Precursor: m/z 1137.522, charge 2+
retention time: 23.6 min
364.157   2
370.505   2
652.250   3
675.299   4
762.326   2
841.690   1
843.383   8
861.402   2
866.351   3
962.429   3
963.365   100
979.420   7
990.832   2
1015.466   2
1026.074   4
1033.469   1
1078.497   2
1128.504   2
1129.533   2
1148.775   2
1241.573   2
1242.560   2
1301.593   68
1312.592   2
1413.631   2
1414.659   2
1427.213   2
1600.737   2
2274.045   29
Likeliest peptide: [+57.0215]-VSTDSGASVTAYVLDVC[+57.0215]QGC[+57.0215]K - long shot
Identified fragments:
b9-H2O 843.383
y8 979.420
b7 675.299
y7 866.351
y5 652.250
b10 962.429
y12 1413.631
y10 1241.573
b9 861.402
y9 1078.497
b11-H2O 1015.466
b8 762.326
prec-H2O++ 1128.504
y3 364.157
y11 1312.592
b11 1033.469

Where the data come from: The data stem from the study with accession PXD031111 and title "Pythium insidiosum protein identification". Species: Pythium sp. PV So7. Recorded for this sample: strain: Pi-S; material: cell-free culture filtrate; medium: Sabouraud dextrose broth; time: 7 days; treatment: 37 °C (body temperature). Peptides were produced with trypsin as the protease. The mass spectrometer used for acquisition was Bruker Daltonics micrOTOF series.